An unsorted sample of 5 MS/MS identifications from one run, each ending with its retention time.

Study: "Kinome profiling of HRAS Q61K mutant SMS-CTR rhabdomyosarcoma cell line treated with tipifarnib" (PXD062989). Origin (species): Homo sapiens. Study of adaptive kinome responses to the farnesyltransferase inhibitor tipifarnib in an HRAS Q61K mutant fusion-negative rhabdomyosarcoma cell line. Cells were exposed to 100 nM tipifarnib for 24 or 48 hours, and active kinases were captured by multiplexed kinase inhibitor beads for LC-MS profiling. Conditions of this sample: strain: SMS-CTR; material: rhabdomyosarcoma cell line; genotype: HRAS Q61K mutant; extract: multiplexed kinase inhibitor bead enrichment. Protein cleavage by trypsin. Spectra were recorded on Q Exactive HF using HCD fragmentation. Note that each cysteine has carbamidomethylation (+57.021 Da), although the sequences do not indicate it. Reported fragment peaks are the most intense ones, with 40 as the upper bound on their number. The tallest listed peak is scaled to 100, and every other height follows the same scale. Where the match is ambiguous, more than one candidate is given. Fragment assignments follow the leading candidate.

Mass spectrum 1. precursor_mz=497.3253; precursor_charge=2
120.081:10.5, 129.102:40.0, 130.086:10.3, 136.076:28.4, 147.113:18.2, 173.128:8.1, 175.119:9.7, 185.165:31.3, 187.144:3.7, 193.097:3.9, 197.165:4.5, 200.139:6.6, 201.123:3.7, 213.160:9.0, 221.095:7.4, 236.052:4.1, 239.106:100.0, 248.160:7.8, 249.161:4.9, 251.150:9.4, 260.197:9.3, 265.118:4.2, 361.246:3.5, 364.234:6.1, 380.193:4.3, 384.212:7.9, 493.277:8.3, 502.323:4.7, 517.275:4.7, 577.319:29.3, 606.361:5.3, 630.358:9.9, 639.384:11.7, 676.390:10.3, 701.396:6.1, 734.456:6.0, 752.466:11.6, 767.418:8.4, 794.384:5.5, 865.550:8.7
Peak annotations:
* 147.113 = y1+
* 260.197 = y2+
* 502.323 = y4+
* 639.384 = y5+
* 752.466 = y6+
* 865.550 = y7+
* 734.456 = b6+
* 129.102 = y1-H2O+
* 130.086 = y1-NH3+
Call: KLIHLEIK - 99%
tR = 26.3 min

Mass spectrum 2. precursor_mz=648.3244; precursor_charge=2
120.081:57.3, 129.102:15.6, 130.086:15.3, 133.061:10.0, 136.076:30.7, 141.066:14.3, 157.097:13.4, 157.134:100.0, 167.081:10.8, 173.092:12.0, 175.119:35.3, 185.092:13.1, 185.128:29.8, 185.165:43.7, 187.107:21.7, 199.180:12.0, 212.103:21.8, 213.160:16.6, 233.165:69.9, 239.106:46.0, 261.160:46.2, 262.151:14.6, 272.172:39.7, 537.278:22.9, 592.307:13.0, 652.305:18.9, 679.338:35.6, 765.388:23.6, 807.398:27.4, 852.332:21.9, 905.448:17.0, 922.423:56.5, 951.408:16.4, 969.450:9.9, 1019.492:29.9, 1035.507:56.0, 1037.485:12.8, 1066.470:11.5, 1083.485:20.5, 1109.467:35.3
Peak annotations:
* 175.119 = y1+
* 537.278 = y4+
* 652.305 = y5+
* 765.388 = y6+
* 969.450 = y8+
* 1083.485 = y9+
* 213.160 = b2+
* 905.448 = y8-CH4SO+
* 1019.492 = y9-CH4SO+
* 1066.470 = y9-NH3+
* 185.165 = a2+
* 120.081 = Imm-F
Call: VLNGM[Oxidation]LDQSFR - 99%
tR = 39.6 min

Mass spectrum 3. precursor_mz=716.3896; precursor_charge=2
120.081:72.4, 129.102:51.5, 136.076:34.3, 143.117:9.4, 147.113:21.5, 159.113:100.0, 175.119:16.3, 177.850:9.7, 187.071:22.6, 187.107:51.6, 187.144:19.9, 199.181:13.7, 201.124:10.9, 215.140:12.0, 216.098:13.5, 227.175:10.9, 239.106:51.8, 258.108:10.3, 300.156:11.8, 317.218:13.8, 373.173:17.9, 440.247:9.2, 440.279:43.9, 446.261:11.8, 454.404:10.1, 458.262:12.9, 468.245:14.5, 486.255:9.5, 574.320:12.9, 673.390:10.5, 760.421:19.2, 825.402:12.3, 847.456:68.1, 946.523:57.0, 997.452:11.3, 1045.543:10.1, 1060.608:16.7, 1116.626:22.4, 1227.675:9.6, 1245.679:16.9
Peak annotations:
* 147.113 = y1+
* 317.218 = y3+
* 446.261 = y4+
* 574.320 = y5+
* 673.390 = y6+
* 760.421 = y7+
* 847.456 = y8+
* 946.523 = y9+
* 1116.626 = y11+
* 1245.679 = y12+
* 187.107 = b2+
* 373.173 = b4+
* 486.255 = b5+
* 129.102 = y1-H2O+
* 1227.675 = y12-H2O+
* 468.245 = b5-H2O+
* 159.113 = a2+
* 458.262 = a5+
* 187.071 = internal-EG
* 258.108 = internal-QE
* 300.156 = internal-EGL
Call: SVEGLVSSVQEGIK - 99%
tR = 67.9 min

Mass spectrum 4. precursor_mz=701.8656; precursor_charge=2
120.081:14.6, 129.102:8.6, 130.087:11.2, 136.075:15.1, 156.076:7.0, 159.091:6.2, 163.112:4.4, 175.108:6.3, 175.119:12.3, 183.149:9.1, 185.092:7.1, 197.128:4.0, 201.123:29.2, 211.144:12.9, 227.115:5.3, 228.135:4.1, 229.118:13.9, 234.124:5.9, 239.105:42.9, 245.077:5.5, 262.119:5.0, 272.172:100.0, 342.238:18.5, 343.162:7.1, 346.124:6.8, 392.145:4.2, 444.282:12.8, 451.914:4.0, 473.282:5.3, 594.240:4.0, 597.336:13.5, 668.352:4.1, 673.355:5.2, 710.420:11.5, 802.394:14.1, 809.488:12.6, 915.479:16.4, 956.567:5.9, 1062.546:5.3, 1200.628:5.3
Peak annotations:
* 175.119 = y1+
* 272.172 = y2+
* 597.336 = y5+
* 710.420 = y6+
* 809.488 = y7+
* 1200.628 = y10+
* 594.240 = b5+
* 185.092 = b2-H2O+
* 175.108 = a2+
* 346.124 = internal-TDE
* 392.145 = internal-DEF
* 120.081 = Imm-F
Call: TTDEFVIPLDPR - 99%
tR = 83.7 min

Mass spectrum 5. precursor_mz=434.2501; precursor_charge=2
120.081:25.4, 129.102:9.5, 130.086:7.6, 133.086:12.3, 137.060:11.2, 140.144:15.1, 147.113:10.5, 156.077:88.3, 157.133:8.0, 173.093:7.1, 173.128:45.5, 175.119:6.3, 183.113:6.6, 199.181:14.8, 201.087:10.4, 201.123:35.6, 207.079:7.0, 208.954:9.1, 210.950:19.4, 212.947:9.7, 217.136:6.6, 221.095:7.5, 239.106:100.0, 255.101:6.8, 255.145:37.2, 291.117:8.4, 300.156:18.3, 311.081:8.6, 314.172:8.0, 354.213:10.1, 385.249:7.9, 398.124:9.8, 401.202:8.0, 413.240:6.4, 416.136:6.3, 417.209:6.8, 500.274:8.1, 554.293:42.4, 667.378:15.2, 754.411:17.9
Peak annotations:
* 156.077 = y1+
* 255.145 = y2+
* 354.213 = y3+
* 554.293 = y5+
* 667.378 = y6+
* 754.411 = y7+
* 201.123 = b2+
* 183.113 = b2-H2O+
* 173.128 = a2+
* 173.093 = internal-AE-CO
* 201.087 = internal-AE
* 300.156 = internal-AEV
* 314.172 = internal-IAE
* 401.202 = internal-SIAE
* 413.240 = internal-IAEV
Call: LSIAEVVH - 99%
tR = 46.8 min